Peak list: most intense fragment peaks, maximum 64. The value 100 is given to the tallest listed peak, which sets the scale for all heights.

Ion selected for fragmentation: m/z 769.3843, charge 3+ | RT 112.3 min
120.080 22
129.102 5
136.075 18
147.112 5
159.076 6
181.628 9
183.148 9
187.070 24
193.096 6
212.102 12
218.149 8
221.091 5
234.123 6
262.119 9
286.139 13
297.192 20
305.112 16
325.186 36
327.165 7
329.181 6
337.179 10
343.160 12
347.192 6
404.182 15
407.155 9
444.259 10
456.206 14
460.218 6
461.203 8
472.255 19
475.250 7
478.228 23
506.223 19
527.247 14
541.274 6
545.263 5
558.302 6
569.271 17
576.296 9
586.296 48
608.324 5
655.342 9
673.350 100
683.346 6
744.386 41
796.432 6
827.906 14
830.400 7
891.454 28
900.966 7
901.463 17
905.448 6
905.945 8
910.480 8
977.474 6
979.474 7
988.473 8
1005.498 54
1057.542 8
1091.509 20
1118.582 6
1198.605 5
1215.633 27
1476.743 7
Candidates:
  GEVGYPGGIFNPLNFAPTQEAK - 99%
Error: -3.0 ppm | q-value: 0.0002 | Precursor neutral mass: 2305.131 Da | Order taken from the database: G1-E2, P6-I9
Fragment annotation:
120.080 22 imm. F
129.102 5 y1-18
136.075 18 imm. Y
147.112 5 y1
159.076 6 a2
181.628 9 none
183.148 9 none
187.070 24 b2
193.096 6 internal-GY-28
212.102 12 internal-NP
218.149 8 y2
221.091 5 internal-GY
234.123 6 internal-FN-28
262.119 9 internal-FN
286.139 13 b3
297.192 20 none
305.112 16 none
325.186 36 internal-NPL
327.165 7 internal-PTQ
329.181 6 y3-18
337.179 10 y6(2+)
343.160 12 b4
347.192 6 y3
404.182 15 none
407.155 9 none
444.259 10 none
456.206 14 internal-PTQE
460.218 6 none
461.203 8 none
472.255 19 internal-IFNP
475.250 7 y4
478.228 23 a5
506.223 19 b5
527.247 14 internal-PTQEA
541.274 6 none
545.263 5 none
558.302 6 none
569.271 17 none
576.296 9 y5
586.296 48 internal-PGGIFN
608.324 5 y11(2+)
655.342 9 y6-18
673.350 100 y6
683.346 6 none
744.386 41 y7
796.432 6 none
827.906 14 none
830.400 7 b9
891.454 28 y8
900.966 7 y17(2+)
901.463 17 none
905.448 6 none
905.945 8 none
910.480 8 none
977.474 6 b10
979.474 7 none
988.473 8 y9-17
1005.498 54 y9
1057.542 8 none
1091.509 20 b11
1118.582 6 y10
1198.605 5 y11-17
1215.633 27 y11
1476.743 7 y13

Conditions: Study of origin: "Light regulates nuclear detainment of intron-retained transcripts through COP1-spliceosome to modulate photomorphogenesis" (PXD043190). Sample species: Arabidopsis thaliana. Conditions of this sample: genotype: DCS3 overexpression (HA tag); treatment: immunoprecipitation bait DCS3 (HA tag). Proteolysis: trypsin. Spectra were acquired by HCD fragmentation; the instrument was Orbitrap Fusion.